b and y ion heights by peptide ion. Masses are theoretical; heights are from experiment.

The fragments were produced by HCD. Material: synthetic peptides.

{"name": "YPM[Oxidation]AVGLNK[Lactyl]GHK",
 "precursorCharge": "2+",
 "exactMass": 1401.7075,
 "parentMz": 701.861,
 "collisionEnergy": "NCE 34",
 "ms2": [[147.113,7.8,"y1"],[261.123,14.1,"b2"],[284.172,10.4,"y2"],[341.193,14.7,"y3"],[408.159,11.7,"b3"],[413.233,2.6,"y7++"],[462.767,2.0,"y8++"],[479.196,18.5,"b4"],[498.285,2.2,"y9++"],[541.309,5.3,"y4"],[571.803,8.8,"y10++"],[578.264,10.5,"b5"],[620.329,76.5,"y11++"],[628.808,1.6,"b11++"],[635.286,2.0,"b6"],[655.352,16.8,"y5"],[748.370,3.3,"b7"],[768.436,13.0,"y6"],[825.458,100.0,"y7"],[924.526,50.2,"y8"],[995.563,62.5,"y9"],[1142.599,22.6,"y10"],[1239.651,2.8,"y11"]]}

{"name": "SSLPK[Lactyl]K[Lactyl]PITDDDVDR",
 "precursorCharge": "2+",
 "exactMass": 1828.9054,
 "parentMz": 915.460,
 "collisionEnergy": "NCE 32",
 "ms2": [[175.071,2.6,"b2"],[175.119,12.5,"y1"],[288.155,3.2,"b3"],[290.146,0.9,"y2"],[385.208,3.1,"b4"],[389.214,6.7,"y3"],[474.717,0.2,"y8++"],[498.292,49.9,"b8++"],[504.241,9.6,"y4"],[523.243,0.9,"y9++"],[585.324,7.8,"b5"],[619.268,5.8,"y5"],[623.302,5.0,"y10++"],[723.360,1.2,"y11++"],[734.295,2.2,"y6"],[771.886,50.7,"y12++"],[785.440,1.8,"b6"],[828.428,3.1,"y13++"],[835.343,10.1,"y7"],[882.493,0.2,"b7"],[948.427,4.2,"y8"],[995.577,0.1,"b8"],[1045.480,100.0,"y9"],[1245.596,18.0,"y10"],[1445.712,1.7,"y11"],[1542.765,10.5,"y12"]]}

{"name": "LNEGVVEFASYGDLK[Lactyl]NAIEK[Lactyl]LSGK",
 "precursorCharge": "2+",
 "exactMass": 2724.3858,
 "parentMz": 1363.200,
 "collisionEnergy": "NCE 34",
 "ms2": [[147.113,43.0,"y1"],[228.134,51.9,"b2"],[291.166,90.3,"y3"],[404.250,56.5,"y4"],[414.198,41.4,"b4"],[513.267,51.6,"b5"],[604.366,51.5,"y5"],[733.409,100.0,"y6"],[846.493,49.9,"y7"],[917.530,40.4,"y8"],[1031.573,49.8,"y9"]]}

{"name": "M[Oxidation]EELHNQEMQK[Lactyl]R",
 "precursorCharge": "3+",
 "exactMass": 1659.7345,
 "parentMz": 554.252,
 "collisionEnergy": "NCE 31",
 "ms2": [[175.119,66.7,"y1"],[277.085,10.4,"b2"],[317.671,13.2,"y4++"],[375.235,42.2,"y2"],[382.192,1.3,"y5++"],[385.661,4.9,"b6++"],[406.128,13.0,"b3"],[446.221,4.9,"y6++"],[449.690,27.5,"b7++"],[503.243,11.2,"y7++"],[503.294,85.3,"y3"],[519.212,14.7,"b4"],[571.772,20.5,"y8++"],[628.314,11.8,"y9++"],[634.334,100.0,"y4"],[656.271,1.0,"b5"],[692.836,41.5,"y10++"],[757.357,7.9,"y11++"],[763.377,58.6,"y5"],[891.435,5.9,"y6"],[1005.478,42.8,"y7"],[1142.537,2.6,"y8"]]}

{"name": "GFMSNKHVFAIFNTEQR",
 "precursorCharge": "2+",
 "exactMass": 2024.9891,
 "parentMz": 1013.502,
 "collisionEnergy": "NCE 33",
 "ms2": [[175.119,55.4,"y1"],[205.097,2.1,"b2"],[303.178,100.0,"y2"],[432.220,32.9,"y3"],[802.366,16.9,"b7"],[901.435,5.0,"b8"],[1125.569,7.6,"y9"],[1224.637,18.8,"y10"],[1594.783,29.7,"b14"],[1723.826,63.8,"b15"],[1851.885,19.4,"b16"]]}